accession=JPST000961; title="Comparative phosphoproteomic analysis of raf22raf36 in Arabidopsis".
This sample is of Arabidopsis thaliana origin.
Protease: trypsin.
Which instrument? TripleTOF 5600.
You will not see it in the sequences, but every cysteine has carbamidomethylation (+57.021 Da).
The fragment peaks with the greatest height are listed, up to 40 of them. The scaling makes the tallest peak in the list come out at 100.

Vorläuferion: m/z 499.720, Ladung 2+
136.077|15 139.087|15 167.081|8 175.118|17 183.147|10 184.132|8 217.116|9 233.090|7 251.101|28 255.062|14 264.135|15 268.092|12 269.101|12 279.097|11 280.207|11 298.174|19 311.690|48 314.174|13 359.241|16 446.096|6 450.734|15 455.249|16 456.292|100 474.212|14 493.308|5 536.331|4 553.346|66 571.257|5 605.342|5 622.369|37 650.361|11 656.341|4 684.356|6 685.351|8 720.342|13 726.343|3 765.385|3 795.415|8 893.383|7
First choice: DYS(ph)PPLAR (confidence 99%)
Chemical formula: C41H64N11O16P
Calculated monoisotopic mass: 997.4270 Da
Intensity explained: 60%
Backbone bonds with an ion: 5 of 7
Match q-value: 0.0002
Annotation:
136.077|15(imm. Y) 139.087|15(unassigned) 167.081|8(unassigned) 175.118|17(y1) 183.147|10(unassigned) 184.132|8(unassigned) 217.116|9(unassigned) 233.090|7(unassigned) 251.101|28(a2) 255.062|14(unassigned) 264.135|15(unassigned) 268.092|12(unassigned) 269.101|12(unassigned) 279.097|11(b2) 280.207|11(unassigned) 298.174|19(unassigned) 311.690|48(y6-H3PO4^2) 314.174|13(unassigned) 359.241|16(y3) 446.096|6(b3) 450.734|15(precursor-H3PO4^2) 455.249|16(unassigned) 456.292|100(y4) 474.212|14(unassigned) 493.308|5(unassigned) 536.331|4(unassigned) 553.346|66(y5) 571.257|5(unassigned) 605.342|5(unassigned) 622.369|37(y6-H3PO4) 650.361|11(unassigned) 656.341|4(unassigned) 684.356|6(unassigned) 685.351|8(unassigned) 720.342|13(y6) 726.343|3(b7-H3PO4) 765.385|3(unassigned) 795.415|8(unassigned) 893.383|7(unassigned)